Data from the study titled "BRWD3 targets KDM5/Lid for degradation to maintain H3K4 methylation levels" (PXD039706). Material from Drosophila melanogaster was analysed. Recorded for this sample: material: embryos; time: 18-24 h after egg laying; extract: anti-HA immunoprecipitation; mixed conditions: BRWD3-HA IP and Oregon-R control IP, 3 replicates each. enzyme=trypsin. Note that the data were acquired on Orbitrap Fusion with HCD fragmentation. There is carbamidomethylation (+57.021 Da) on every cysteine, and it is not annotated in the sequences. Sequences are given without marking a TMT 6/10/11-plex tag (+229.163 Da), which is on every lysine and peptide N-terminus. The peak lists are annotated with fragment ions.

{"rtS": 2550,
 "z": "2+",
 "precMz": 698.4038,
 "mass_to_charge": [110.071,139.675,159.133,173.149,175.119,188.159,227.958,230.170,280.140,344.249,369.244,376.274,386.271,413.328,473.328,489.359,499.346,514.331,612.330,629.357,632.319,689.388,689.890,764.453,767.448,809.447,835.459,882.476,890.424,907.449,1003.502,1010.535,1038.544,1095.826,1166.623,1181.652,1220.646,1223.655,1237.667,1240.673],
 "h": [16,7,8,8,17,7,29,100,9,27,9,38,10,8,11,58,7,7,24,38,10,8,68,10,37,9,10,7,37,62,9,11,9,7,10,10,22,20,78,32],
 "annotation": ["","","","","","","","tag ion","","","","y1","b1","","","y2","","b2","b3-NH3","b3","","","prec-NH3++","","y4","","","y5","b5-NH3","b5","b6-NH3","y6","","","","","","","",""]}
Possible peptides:
- RQDYDLK (prob. 0.99)
Molecular formula: C56[13C]8H104N14[15N]2O18 | Error: +0.5 ppm | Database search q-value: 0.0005 | Neutral mass: 1394.793 Da | Order not shown by the fragments: Y4-D5